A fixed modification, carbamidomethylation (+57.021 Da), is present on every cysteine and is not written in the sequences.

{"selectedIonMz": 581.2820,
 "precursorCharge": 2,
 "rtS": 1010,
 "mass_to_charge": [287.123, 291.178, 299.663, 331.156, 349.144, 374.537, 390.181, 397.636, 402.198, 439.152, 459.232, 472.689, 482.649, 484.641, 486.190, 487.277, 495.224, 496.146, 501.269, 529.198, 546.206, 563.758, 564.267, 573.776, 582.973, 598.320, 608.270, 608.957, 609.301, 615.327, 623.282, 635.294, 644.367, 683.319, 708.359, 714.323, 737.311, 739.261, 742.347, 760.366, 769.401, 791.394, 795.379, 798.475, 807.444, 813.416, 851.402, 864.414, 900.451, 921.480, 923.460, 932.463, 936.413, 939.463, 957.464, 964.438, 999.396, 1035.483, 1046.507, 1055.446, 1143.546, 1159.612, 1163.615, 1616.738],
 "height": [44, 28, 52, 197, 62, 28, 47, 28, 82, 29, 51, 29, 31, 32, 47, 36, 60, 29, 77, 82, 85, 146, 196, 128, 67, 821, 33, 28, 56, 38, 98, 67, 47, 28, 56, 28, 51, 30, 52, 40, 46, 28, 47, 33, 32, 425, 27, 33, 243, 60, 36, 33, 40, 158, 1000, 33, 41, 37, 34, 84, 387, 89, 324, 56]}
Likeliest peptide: GFGSSQPVASN[Ammonia-loss]K - 0.70; else something unlisted - 0.30
Measured neutral mass: 1160.549 Da
Peak assignments: 957.464 [y10] | 598.320 [y6] | 813.416 [y8] | 900.451 [y9] | 331.156 [y3] | 939.463 [y10-H2O] | 402.198 [y4] | 501.269 [y5] | 349.144 [b4] | 708.359 [y7-H2O] | 299.663 [y6 2+] | 742.347 [b8-H2O] | 760.366 [b8]

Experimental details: Sample from Flavobacterium johnsoniae. Cleavage enzyme: trypsin. The data come from timsTOF Pro.